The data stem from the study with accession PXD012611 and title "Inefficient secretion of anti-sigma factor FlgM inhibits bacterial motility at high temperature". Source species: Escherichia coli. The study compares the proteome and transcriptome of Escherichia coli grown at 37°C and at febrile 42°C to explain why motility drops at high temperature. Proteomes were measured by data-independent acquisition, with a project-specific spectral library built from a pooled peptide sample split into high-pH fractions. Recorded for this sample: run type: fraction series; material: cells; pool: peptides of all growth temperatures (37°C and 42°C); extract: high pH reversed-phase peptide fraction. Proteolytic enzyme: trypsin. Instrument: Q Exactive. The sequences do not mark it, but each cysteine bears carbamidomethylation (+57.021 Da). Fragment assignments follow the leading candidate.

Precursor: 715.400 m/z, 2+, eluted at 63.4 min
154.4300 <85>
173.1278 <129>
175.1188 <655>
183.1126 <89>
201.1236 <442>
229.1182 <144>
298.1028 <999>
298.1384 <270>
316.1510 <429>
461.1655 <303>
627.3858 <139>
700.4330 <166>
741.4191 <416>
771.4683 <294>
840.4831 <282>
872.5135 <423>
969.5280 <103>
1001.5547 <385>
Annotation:
- a2, 173.1278
- y1, 175.1188
- b2-H2O, 183.1126
- b2, 201.1236
- internal DL, 229.1182
- b3-H2O, 298.1384
- b3, 316.1510
- y6, 700.4330
- y7, 771.4683
- y8, 872.5135
- y9, 1001.5547
Interpretation: LSDLETAIVVVDR (prob. 99%)
Modified residues: none
Elemental formula: C62H108N16O22
Calculated mass: 1428.7824 Da
Bond coverage: 7 of 12
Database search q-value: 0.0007
Source protein: Penicillin-binding protein 1B (mrcB, P02919)
Location: 467-479
Observed mass: 1428.785 Da
Residues the ladder does not order: L1-S2, I8-D12